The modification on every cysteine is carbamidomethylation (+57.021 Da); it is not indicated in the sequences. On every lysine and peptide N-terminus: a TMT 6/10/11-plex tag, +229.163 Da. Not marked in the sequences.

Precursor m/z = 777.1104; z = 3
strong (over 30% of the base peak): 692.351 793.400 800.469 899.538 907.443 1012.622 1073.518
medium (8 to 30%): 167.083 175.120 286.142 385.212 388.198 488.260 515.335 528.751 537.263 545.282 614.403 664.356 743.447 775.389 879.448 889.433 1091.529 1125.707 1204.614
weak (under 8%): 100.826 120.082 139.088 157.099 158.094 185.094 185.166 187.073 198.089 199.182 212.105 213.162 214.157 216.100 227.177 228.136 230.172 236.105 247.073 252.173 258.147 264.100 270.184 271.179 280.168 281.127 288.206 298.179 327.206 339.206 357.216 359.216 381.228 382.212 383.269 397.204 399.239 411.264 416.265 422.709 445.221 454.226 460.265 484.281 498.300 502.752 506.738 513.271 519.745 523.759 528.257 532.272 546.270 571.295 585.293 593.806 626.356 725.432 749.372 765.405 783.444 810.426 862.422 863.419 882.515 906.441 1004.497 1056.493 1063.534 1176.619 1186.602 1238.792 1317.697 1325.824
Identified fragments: 120.082 [immonium F], 157.099 [VG internal], 158.094 [y1-NH3], 167.083 [PS-H2O internal], 175.120 [y1], 185.094 [PS internal], 185.166 [IV-CO internal], 187.073 [EG internal], 198.089 [TN-H2O internal], 199.182 [II-CO internal], 212.105 [NP internal], 213.162 [IV internal], 216.100 [TN internal], 227.177 [II internal], 228.136 [VQ internal], 230.172 [whole tag], 270.184 [IVG internal], 271.179 [y2-NH3], 280.168 [PSI-H2O internal], 286.142 [VGE internal], 288.206 [y2], 298.179 [PSI internal], 327.206 [VVQ internal], 359.216 [b1], 383.269 [IIVG internal], 385.212 [VGEV internal], 399.239 [y3-NH3], 411.264 [PSII internal], 416.265 [y3], 460.265 [a2], 488.260 [b2], 515.335 [y4], 545.282 [b3], 614.403 [y5], 664.356 [a4], 692.351 [b4], 725.432 [y6-H2O], 743.447 [y6], 765.405 [a5], 775.389 [b5-H2O], 783.444 [y7-NH3], 793.400 [b5], 800.469 [y7], 879.448 [a6], 882.515 [y8-NH3], 889.433 [b6-H2O], 899.538 [y8], 907.443 [b6], 1004.497 [b7], 1012.622 [y9], 1063.534 [a8], 1073.518 [b8-H2O], 1091.529 [b8], 1125.707 [y10], 1176.619 [a9], 1186.602 [b9-H2O], 1204.614 [b9], 1238.792 [y11], 1317.697 [b10], 1325.824 [y12]
Peptide matches:
- EEGFTNPSIIIVGEVVQLR	99%
Modifications: only the fixed ones
Elemental formula: C102[13C]4H174N25[15N]O32
Theoretical neutral mass: 2328.2892 Da
Share of listed intensity explained: 84%
Bond coverage: 18 of 18
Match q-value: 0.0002
Neutral mass: 2328.309 Da
Order taken from the database: none

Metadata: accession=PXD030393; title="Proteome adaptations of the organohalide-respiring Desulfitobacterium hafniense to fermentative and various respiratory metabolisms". Sample species: Desulfitobacterium hafniense DCB-2. Sample conditions: strain: DCB-2; material: cells; extract: OFF-Gel peptide fraction; fraction: 01. Digest: trypsin. The instrument in this experiment was Orbitrap Fusion Lumos; ions were fragmented by HCD.